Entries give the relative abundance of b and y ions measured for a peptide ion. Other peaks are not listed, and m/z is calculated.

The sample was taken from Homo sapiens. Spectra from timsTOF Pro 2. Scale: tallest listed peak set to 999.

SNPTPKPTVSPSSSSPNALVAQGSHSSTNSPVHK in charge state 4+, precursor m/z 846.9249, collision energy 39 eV
400.1827 234 b4
480.2929 770 y4
567.3250 54 y5
681.3679 521 y6
718.8475 755 y14++
727.8597 609 b15++
776.3861 609 b16++
782.4155 712 y7
824.9237 531 y16++
860.4423 697 y17++
917.4637 823 y18++
922.4993 395 b9
956.4796 497 y9
965.9901 804 y19++
1009.5061 400 y20++
1009.5313 867 b10
1010.5209 283 b21++
1096.5382 999 y22++
1140.0542 409 y23++
1188.5806 823 y24++
1232.0966 556 y25++
1380.6810 448 y28++
1436.6876 385 y14

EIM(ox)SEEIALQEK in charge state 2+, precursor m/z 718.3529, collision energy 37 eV
390.1693 438 b3
404.2140 806 y3
517.2980 88 y4
588.3351 999 y5
606.2440 911 b5
701.4192 579 y6
830.4618 532 y7
848.3706 683 b7
959.5044 561 y8
1046.5364 596 y9

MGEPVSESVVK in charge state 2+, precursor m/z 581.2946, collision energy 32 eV
318.1118 604 b3
415.1646 609 b4
561.3243 796 y5
648.3563 737 y6
747.4247 326 y7
817.3397 438 b8
844.4775 999 y8
973.5201 529 y9
1030.5415 385 y10

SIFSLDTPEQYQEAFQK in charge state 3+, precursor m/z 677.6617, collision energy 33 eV
348.1918 959 b3
422.2398 606 y3
435.2238 606 b4
493.2769 964 y4
548.3079 687 b5
622.3195 462 y5
634.3013 618 y10++
663.3348 676 b6
684.8251 543 y11++
750.3781 682 y6
764.3825 381 b7
861.4352 664 b8
913.4414 751 y7
915.9308 947 y15++
972.4729 999 y16++
1118.5364 670 b10
1170.5426 485 y9
1267.5953 623 y10
1483.6699 416 y12

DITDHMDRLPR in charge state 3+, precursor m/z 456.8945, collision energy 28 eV
385.2558 399 y3
394.2158 600 y6++
462.7452 656 y7++
520.2587 520 y8++
541.3569 309 y4
570.7826 999 y9++
656.3839 520 y5
787.4243 510 y6

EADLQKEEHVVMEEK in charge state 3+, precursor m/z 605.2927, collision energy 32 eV
276.1554 434 y2
316.1139 583 b3
436.2207 999 y7++
536.2385 232 y4
540.7515 405 b9++
557.2566 293 b5
590.2856 398 b10++
629.3108 640 y10++
635.3069 496 y5
734.3753 405 y6
749.8821 203 y12++
807.3956 622 y13++
814.3941 583 b7
943.4367 478 b8
1257.6144 239 y10

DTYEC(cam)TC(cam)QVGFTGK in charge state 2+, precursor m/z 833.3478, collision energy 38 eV
204.1343 113 y2
217.0819 220 b2
305.1819 335 y3
380.1452 143 b3
452.2504 455 y4
509.1878 534 b4
509.2718 999 y5
608.3402 539 y6
669.2184 271 b5
736.3988 160 y7
770.2662 69 b6
896.4294 406 y8
930.2968 185 b7
997.4772 156 y9
1058.3553 90 b8
1157.4238 136 b9
1157.5078 192 y10
1214.4453 80 b10
1286.5504 169 y11
1361.5137 106 b11
1449.6138 109 y12
1462.5614 64 b12

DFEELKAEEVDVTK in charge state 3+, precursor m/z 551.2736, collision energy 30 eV
248.1605 360 y2
263.1026 512 b2
347.2289 504 y3
392.1452 436 b3
410.2083 689 y7++
462.2558 445 y4
481.7269 490 b8++
509.7744 436 y9++
521.1878 405 b4
546.2482 417 b9++
561.3243 293 y5
566.3164 712 y10++
630.8377 430 y11++
690.3668 453 y6
695.3590 999 y12++
762.3668 425 b6
768.8932 315 y13++
819.4094 265 y7
890.4465 290 y8
962.4465 324 b8
1018.5415 425 y9
1091.4891 281 b9
1131.6256 318 y10
1305.5845 259 b11

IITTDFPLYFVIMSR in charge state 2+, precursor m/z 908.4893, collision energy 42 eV
328.2231 714 b3
393.1915 448 y3
506.2755 571 y4
544.2977 635 b5
605.3439 733 y5
691.3661 640 b6
752.4124 576 y6
788.4189 330 b7
901.5029 999 b8
915.4757 290 y7
1028.5597 418 y8
1125.6125 640 y9
1272.6809 108 y10
1488.7555 556 y12
1589.8032 217 y13

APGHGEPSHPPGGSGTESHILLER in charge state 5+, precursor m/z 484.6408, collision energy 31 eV
304.1616 260 y2
390.7400 101 y6++
417.2456 153 y3
420.1990 269 b5
434.2560 279 y7++
484.2227 212 b10++
498.7773 397 y8++
530.3297 999 y4
549.2416 174 b6
621.3279 254 y11++
643.4138 514 y5
646.2944 290 b7
678.3493 220 y13++
726.8757 258 y14++
733.3264 241 b8
775.4021 246 y15++
780.4727 206 y6
867.5047 248 y7
870.3853 227 b9
935.9739 246 y18++
996.5472 191 y8
1154.6165 19 y10
1241.6484 252 y11
1355.6914 296 y13

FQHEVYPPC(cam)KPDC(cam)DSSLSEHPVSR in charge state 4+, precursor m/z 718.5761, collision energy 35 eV
276.1343 604 b2
298.1692 427 y5++
406.2065 554 y7++
413.1932 380 b3
451.2138 745 b7++
458.2722 710 y4
542.2358 371 b4
595.3311 651 y5
607.2940 283 y11++
641.3042 401 b5
687.3093 436 y12++
724.3737 280 y6
793.3492 427 y14++
804.3675 999 b6
811.4057 580 y7
901.4203 239 b7
985.9384 351 y17++
1158.5037 274 b9
1373.6115 200 y12